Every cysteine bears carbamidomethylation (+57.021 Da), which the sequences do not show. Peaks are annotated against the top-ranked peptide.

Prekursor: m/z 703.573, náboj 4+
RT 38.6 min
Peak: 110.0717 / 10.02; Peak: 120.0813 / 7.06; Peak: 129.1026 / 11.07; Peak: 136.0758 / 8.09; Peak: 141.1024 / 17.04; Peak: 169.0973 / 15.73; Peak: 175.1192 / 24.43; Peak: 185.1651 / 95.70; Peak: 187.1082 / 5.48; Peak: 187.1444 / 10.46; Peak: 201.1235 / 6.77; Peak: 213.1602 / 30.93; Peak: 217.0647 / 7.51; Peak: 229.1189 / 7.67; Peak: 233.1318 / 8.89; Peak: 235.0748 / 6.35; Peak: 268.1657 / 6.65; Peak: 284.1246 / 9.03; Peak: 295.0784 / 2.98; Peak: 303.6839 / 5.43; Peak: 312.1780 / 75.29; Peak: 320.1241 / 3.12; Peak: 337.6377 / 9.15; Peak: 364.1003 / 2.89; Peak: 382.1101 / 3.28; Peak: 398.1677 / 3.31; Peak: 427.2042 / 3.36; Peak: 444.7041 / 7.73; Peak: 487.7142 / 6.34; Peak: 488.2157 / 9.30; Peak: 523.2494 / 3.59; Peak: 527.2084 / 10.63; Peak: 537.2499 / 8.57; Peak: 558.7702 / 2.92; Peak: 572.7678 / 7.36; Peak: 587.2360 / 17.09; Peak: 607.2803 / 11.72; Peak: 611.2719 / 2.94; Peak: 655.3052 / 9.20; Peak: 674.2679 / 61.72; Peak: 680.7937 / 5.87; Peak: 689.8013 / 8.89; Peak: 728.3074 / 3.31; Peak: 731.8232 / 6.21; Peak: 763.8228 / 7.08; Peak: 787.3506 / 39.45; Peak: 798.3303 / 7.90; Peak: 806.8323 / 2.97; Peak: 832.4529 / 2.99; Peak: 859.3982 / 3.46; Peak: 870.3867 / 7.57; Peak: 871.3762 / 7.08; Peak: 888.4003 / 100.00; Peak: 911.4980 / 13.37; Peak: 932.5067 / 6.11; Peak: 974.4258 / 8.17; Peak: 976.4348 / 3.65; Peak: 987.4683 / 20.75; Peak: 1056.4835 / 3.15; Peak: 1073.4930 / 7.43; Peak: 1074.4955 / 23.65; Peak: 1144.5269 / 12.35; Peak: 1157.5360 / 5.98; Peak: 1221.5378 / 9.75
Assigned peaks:
- 175.1192: y1 +R
- 312.1780: y2 +H
- 427.2042: y3 +D
- 587.2360: y4 +C
- 674.2679: y5 +S
- 337.6377: y5++
- 787.3506: y6 +L
- 888.4003: y7 +T
- 444.7041: y7++
- 987.4683: y8 +V
- 1074.4955: y9 +S
- 1221.5378: y10 +M[Oxidation]
- 611.2719: y10++
- 728.3074: y12++ +SM[Oxidation]
- 763.8228: y13++ +A
- 213.1602: b2 +LV
- 870.3867: y7-H2O
- 871.3762: y7-NH3
- 1056.4835: y9-H2O
- 1157.5360: y10-CH4SO
- 731.8232: y13-CH4SO++
- 185.1651: a2
- 141.1024: internal PA-CO
- 169.0973: internal PA
- 187.1082: internal SV
- 201.1235: internal VT
- 217.0647: internal SM[Oxidation]-H2O
- 235.0748: internal SM[Oxidation]
- 268.1657: internal VPA
- 284.1246: internal PAD
- 295.0784: internal M[Oxidation]M[Oxidation]
- 320.1241: internal GFD
- 364.1003: internal SM[Oxidation]M[Oxidation]-H2O
- 382.1101: internal SM[Oxidation]M[Oxidation]
- 398.1677: internal PADN
- 527.2084: internal PADNE
- 655.3052: internal PADNEK
- 110.0717: Imm-H
- 120.0813: Imm-F
Top candidate: LVPADNEKGFDVASM[Oxidation]M[Oxidation]SVTLSCDHR 99%
Modifications: oxidation on M15 and oxidation on M16; Theoretical neutral mass: 2810.2674 Da; Intensity explained: 79%; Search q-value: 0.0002; Protein match: Dihydrolipoyllysine-residue acetyltransferase component of pyruvate dehydrogenase complex, mitochondrial (DLAT, P10515); Position in protein: 597-621; Measured neutral mass: 2810.263 Da; Residues the ladder does not order: L1-V2, P3-V12, S14-M15

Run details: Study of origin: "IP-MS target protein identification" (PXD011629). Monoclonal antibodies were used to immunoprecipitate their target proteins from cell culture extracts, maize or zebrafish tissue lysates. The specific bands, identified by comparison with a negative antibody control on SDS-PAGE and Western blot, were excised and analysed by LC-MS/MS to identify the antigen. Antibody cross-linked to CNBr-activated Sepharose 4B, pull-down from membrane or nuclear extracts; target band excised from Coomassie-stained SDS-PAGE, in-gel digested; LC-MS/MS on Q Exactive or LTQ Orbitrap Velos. The sample: material: SDS-PAGE gel band of immunoprecipitate; treatment: immunoprecipitation with monoclonal antibody; extract: antibody pull-down, in-gel digest. The proteins had been digested by trypsin. Fragmentation method: HCD.